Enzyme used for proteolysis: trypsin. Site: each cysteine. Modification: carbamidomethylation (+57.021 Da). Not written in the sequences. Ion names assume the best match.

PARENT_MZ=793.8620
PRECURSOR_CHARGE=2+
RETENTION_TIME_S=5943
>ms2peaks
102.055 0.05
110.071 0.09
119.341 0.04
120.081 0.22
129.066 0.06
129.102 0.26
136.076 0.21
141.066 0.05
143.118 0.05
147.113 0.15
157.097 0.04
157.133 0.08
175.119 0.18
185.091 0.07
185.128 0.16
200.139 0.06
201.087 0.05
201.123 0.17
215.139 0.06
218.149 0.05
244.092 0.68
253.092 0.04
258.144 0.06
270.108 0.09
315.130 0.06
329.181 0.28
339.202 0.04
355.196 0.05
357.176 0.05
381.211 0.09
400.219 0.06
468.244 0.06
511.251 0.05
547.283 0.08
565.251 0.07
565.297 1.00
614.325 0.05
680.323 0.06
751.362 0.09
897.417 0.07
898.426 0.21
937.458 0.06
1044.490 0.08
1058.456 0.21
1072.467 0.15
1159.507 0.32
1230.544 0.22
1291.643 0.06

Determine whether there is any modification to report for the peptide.
No modifications to list.

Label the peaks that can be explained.
120.081 Imm-F; 129.066 b2; 129.102 y1-H2O; 136.076 Imm-Y; 147.113 y1; 157.097 internal-PS-CO; 157.133 internal-IA-CO; 185.091 internal-PS; 185.128 internal-IA; 200.139 y2-H2O; 201.123 y2-NH3; 218.149 y2; 244.092 b3; 329.181 a4; 357.176 b4; 381.211 y3; 468.244 y4; 511.251 b6-H2O; 547.283 y5-H2O; 565.297 y5; 680.323 y6; 751.362 y7; 898.426 y8; 1058.456 y9; 1159.507 y10; 1230.544 y11

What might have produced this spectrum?
1) AGDIATCFADPSYAK (99%)

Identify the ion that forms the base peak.
The ion at m/z 565.297 is y5, corresponding to the last 5 residues (PSYAK), charge 1+.

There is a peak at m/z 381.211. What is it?
The peak at m/z 381.211 comes from y3, that is, the last 3 residues (YAK), charge 1+.

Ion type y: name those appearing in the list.
y1, y2, y3, y4, y5, y6, y7, y8, y9, y10 and y11.